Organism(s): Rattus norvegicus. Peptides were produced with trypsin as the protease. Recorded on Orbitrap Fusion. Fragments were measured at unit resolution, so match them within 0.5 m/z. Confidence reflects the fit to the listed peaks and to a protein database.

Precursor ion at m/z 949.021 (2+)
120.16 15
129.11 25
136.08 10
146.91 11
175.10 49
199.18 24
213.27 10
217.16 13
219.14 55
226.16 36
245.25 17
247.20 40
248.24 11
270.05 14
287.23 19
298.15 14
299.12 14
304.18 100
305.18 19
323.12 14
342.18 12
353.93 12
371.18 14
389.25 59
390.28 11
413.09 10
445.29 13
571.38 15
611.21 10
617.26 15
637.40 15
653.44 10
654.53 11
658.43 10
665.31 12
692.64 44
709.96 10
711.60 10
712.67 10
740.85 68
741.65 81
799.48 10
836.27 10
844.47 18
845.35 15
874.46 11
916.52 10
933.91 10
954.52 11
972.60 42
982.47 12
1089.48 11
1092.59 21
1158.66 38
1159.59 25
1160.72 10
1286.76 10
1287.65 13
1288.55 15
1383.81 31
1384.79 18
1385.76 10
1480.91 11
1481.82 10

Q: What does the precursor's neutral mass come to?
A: 1896.027 Da, which is the difference m/z − 1.00728 multiplied by 2.

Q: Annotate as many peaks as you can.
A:
mz,ion
304.18,b3
740.85,y12++
389.25,y3
219.14,a2
175.10,y1
692.64,y11++
972.60,y8
247.20,b2
1158.66,y9
1383.81,y11
1159.59,y9 13C
844.47,y7
1384.79,y11 13C
617.26,y5
371.18,y3-H2O
1480.91,y12
954.52,y8-H2O
390.28,y3 13C
1286.76,y10
1481.82,y12 13C

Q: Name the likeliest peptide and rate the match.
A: FVGLPPQWQNILDTLR (confidence 0.99)

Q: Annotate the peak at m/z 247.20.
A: The peak at m/z 247.20 is b2: the first 2 residues (FV), charge 1+.

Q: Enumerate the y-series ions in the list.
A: y1, y3, y5, y7, y8, y9, y10, y11 and y12.

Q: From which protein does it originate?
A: non-specific serine/threonine protein kinase (Pak6, A0ABK0LCF1), residues 33 to 48.

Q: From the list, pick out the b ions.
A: b2 and b3.